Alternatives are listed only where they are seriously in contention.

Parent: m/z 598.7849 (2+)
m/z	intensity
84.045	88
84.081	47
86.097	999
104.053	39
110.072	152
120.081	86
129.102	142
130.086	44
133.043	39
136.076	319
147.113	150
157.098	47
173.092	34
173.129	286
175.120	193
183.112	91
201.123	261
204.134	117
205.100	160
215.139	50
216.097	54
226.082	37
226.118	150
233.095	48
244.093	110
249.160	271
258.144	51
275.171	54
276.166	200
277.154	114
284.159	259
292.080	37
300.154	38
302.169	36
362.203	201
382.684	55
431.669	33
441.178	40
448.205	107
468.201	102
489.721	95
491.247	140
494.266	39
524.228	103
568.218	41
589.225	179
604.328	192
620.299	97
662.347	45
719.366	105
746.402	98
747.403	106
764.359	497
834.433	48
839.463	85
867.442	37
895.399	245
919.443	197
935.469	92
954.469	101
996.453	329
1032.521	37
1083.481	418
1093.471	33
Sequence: ISTMC(+57.02)LESAGK (almost certain)
Error: -2.0 ppm | Matched intensity: 61% | Backbone bonds with an ion: 10 of 10 | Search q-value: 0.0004 | Protein match: Lethal giant larvae homologue 2 domain-containing protein (PSYICH_LOCUS2195, A0A9P0CJZ5) | Location: 125-135 | Residues the ladder does not order: none
Labelled peaks: 86.097 Imm-L/I, 764.359 y7, 1083.481 y10, 996.453 y9, 173.129 a2, 201.123 b2, 284.159 b3-18, 895.399 y8, 362.203 y4, 604.328 y6, 205.100 internal TM-28, 147.113 y1, 129.102 y1-18, 491.247 y5, 204.134 y2, 448.205 y8^2, 489.721 y9-18^2, 183.112 b2-18, 84.045 Imm-E-18, 382.684 y7^2, 275.171 y3, 216.097 internal SAG, 258.144 y3-17, 233.095 internal TM, 84.081 Imm-K-17, 130.086 y1-17, 104.053 Imm-M, 133.043 Imm-C(cam), 292.080 internal MC(+57.02), 302.169 b3

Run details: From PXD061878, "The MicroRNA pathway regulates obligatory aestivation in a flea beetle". This sample is of Psylliodes chrysocephalus origin. The sample: material: whole body, adult females (pool of 4). Digestion of the proteins employed trypsin. Instrument: Q Exactive, HCD.